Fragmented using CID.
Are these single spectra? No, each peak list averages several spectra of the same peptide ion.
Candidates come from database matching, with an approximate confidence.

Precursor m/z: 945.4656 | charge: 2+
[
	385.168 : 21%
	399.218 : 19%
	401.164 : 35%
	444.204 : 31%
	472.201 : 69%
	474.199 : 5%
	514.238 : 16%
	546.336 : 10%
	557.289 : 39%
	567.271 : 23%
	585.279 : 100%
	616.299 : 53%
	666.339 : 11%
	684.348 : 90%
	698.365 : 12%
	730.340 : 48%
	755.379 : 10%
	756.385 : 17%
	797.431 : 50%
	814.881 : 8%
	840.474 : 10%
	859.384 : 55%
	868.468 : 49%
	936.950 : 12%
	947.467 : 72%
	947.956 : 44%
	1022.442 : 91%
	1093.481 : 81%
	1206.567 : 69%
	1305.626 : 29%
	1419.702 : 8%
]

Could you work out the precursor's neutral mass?
1888.917 Da. Working: subtract the proton mass 1.00728 from the m/z, then multiply by 2.

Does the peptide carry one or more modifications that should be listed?
No, nothing to report.

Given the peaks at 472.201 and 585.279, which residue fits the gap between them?
Delta = 113.078; match: leucine or isoleucine (L/I) (residue mass 113.084).

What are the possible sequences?
DVADALVLAYENPEASGR - 0.99

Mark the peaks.
585.28 -> b6, 1022.44 -> y9, 684.35 -> b7, 1093.48 -> y10, 1206.57 -> y11, 472.20 -> b5, 859.38 -> y8, 616.30 -> y6, 797.43 -> b8, 868.47 -> b9, 730.34 -> y7, 557.29 -> a6, 401.16 -> b4, 444.20 -> a5, 1305.63 -> y12, 567.27 -> b6-H2O, 385.17 -> internal-PEAS, 399.22 -> internal-DALV, 936.95 -> precursor-NH3(2+), 666.34 -> b7-H2O, 840.47 -> a9

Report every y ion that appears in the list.
y6, y7, y8, y9, y10, y11 and y12.

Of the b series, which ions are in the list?
b4, b5, b6, b7, b8 and b9.

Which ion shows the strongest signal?
Identity of m/z 585.279: b6 - the first 6 residues (DVADAL), charge 1+.